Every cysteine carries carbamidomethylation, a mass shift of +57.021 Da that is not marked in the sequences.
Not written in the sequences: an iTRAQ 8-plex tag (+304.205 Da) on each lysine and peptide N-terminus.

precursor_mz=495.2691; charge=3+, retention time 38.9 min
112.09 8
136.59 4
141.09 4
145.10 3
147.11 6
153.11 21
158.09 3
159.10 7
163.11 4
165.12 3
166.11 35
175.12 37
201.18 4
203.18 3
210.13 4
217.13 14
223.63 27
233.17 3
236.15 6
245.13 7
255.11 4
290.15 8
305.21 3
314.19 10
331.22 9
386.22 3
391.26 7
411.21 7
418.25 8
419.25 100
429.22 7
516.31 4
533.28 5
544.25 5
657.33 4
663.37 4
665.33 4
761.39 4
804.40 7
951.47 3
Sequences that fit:
- NPFFLDDRR (very high)
Modifications: only the fixed ones
Calculated mass: 1482.7886 Da
Precursor error: -2.1 ppm
Share of listed intensity explained: 75%
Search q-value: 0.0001
Measured neutral mass: 1482.785 Da
Residues the ladder does not order: F4-D6
Ions assigned:
y1: 175.12
y2: 331.22
y2^2: 166.11
y3^2: 223.63
y6^2: 411.21
y8^2: 533.28
b1: 419.25
b2: 516.31
b3: 663.37
y1-NH3: 158.09
y2-NH3: 314.19
y3-NH3: 429.22
y4-NH3: 544.25
y5-NH3: 657.33
y6-NH3: 804.40
y7-NH3: 951.47
a1: 391.26
internal PF-CO: 217.13
internal PF: 245.13
imm. R-NH3: 112.09
intact tag: 305.21

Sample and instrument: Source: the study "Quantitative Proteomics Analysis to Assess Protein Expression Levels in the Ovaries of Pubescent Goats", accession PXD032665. Sampled organism(s): Capra hircus. Ovarian proteins extracted, trypsin digested, iTRAQ labelled and pooled; Easy-nLC 1200 C18 nano-LC (60 min gradient) coupled to Orbitrap Exploris 480, nano-ESI positive, data-dependent acquisition with HCD. The sample: strain: Anhui white goat; material: ovary; itraq mix: prepubertal and pubertal ovaries. Digest: trypsin.